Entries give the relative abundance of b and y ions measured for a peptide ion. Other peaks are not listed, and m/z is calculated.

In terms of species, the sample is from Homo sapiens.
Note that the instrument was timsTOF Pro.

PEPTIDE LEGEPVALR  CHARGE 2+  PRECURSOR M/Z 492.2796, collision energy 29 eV
(555.361,100.0) y5,
(870.468,84.0) y8,
(741.425,47.2) y7,
(429.198,44.3) b4,
(243.134,42.5) b2,
(458.309,41.5) y4,
(359.240,36.3) y3,
(300.155,23.6) b3,
(684.404,4.7) y6

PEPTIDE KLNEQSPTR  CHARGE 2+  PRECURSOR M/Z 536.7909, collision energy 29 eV
(717.353,100.0) y6,
(831.396,92.9) y7,
(242.186,47.2) b2,
(944.480,43.3) y8,
(460.251,42.5) y4,
(588.310,39.8) y5,
(613.330,34.6) b5,
(356.229,32.3) b3

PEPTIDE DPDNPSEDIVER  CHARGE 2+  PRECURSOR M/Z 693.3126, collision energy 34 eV
(760.384,100.0) y6,
(516.314,93.5) y4,
(403.230,93.2) y3,
(631.341,88.3) y5,
(304.162,44.7) y2,
(213.087,34.0) b2

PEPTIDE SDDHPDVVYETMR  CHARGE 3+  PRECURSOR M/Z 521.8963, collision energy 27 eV
(699.313,100.0) y5,
(536.250,91.0) y4,
(766.300,62.6) b7,
(865.369,51.2) b8,
(738.825,42.9) y12(2+),
(455.152,33.5) b4,
(667.232,33.1) b6,
(681.311,33.1) y11(2+),
(407.207,32.3) y3,
(1028.432,32.3) b9,
(798.381,24.0) y6,
(897.450,14.6) y7

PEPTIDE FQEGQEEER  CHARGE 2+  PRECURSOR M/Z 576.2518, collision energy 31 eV
(876.369,100.0) y7,
(747.327,88.6) y6,
(304.162,32.2) y2,
(562.247,22.1) y4,
(276.134,16.2) b2,
(405.177,13.8) b3,
(690.305,13.2) y5,
(433.204,12.8) y3,
(1004.428,8.1) y8,
(719.299,3.8) b6

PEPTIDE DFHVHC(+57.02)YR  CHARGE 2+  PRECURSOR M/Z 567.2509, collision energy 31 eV
(498.213,100.0) y3,
(635.272,82.3) y4,
(400.162,56.7) b3,
(734.340,56.7) y5,
(636.289,43.7) b5,
(499.230,40.5) b4,
(871.399,26.5) y6

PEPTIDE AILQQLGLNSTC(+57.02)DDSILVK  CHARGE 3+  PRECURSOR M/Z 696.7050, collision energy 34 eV
(1421.694,100.0) y13,
(789.435,77.3) y7,
(949.466,71.6) y8,
(951.562,58.0) b9,
(674.408,39.8) y6,
(554.330,33.0) b5,
(1137.546,11.4) y10

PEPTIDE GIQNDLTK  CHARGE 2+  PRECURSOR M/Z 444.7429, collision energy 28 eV
(718.373,100.0) y6,
(590.314,82.7) y5,
(476.271,62.4) y4,
(248.160,54.0) y2,
(361.245,30.7) y3

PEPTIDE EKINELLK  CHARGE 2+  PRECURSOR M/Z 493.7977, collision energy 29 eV
(729.451,100.0) y6,
(371.229,81.6) b3,
(727.398,66.5) b6,
(373.281,62.2) y3,
(502.324,47.6) y4,
(485.272,43.2) b4,
(614.314,42.2) b5,
(616.366,26.0) y5